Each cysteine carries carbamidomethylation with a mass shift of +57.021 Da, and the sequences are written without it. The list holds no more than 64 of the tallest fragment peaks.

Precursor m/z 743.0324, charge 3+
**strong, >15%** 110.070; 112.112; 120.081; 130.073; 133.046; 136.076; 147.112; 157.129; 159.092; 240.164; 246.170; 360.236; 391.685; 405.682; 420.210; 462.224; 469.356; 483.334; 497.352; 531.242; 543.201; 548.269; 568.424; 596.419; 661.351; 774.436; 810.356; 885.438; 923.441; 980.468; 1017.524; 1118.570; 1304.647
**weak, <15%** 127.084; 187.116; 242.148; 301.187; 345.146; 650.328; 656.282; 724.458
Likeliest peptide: (+26)-LQSGTHCLWTDQLLQGSEK (confidence 85%)
PTMs: an acetaldehyde adduct on the N-terminus | Calculated mass: 2226.0739 Da | Mass error: +0.7 ppm | Bonds covered: 11 of 18 | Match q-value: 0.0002 | Species: Homo sapiens | Observed mass: 2226.075 Da
Peak assignments:
147.112	y1
420.210	y4
548.269	y5
661.351	y6
774.436	y7
1017.524	y9
1118.570	y10
1304.647	y11
980.468	y17^2
650.328	b6
810.356	b7
405.682	b7^2
923.441	b8
462.224	b8^2
531.242	y5-NH3
112.112	a1
110.070	imm H
159.092	imm W

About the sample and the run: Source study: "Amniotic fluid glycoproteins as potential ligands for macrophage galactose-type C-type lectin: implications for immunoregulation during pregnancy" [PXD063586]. Sample from Homo sapiens. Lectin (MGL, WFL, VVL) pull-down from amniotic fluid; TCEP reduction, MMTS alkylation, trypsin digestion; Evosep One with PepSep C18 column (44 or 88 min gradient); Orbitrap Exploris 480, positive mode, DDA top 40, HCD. Experimental condition: material: amniotic fluid. Enzyme: trypsin. Measurements were performed with Orbitrap Exploris 480 as the instrument.